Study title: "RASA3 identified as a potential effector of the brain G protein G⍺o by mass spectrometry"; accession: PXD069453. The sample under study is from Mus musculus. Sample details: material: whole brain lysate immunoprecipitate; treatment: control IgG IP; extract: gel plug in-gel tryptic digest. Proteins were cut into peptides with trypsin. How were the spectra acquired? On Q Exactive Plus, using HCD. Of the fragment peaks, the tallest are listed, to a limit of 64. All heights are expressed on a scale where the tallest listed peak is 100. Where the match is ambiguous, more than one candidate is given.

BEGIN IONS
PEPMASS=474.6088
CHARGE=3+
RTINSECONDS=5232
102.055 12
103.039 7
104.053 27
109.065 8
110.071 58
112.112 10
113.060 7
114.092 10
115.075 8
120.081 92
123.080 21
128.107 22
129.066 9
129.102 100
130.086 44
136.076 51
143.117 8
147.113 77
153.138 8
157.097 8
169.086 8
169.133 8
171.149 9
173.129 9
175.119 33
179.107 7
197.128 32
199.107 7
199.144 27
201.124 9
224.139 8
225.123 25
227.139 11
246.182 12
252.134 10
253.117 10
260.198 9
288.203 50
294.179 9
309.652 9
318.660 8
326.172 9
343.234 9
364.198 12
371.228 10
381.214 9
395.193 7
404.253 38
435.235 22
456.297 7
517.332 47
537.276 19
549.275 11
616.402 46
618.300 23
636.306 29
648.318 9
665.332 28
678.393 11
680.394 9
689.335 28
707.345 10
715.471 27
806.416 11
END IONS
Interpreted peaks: 129.102 -> y_1-H2O, 147.113 -> y_1, 110.071 -> imm(H), 517.332 -> y_5, 616.402 -> y_6, 130.086 -> y_1-NH3, 404.253 -> y_4, 636.306 -> b_6, 689.335 -> b_7-H2O, 199.144 -> a_2, 715.471 -> y_7, 618.300 -> b_6-H2O, 435.235 -> b_4, 246.182 -> y_2, 364.198 -> b_3, 806.416 -> b_8, 549.275 -> b_5, 227.139 -> b_2, 707.345 -> b_7, 112.112 -> a_1, 371.228 -> int. VLSA, 173.129 -> int. LS-CO, 309.652 -> b_6-H2O²⁺, 201.124 -> int. LS, 318.660 -> b_6²⁺, 395.193 -> b_8-NH3²⁺
Ranking:
1. (+26.02)-LSHANSAVVLSAVK (75%)
Observed mass: 1420.805 Da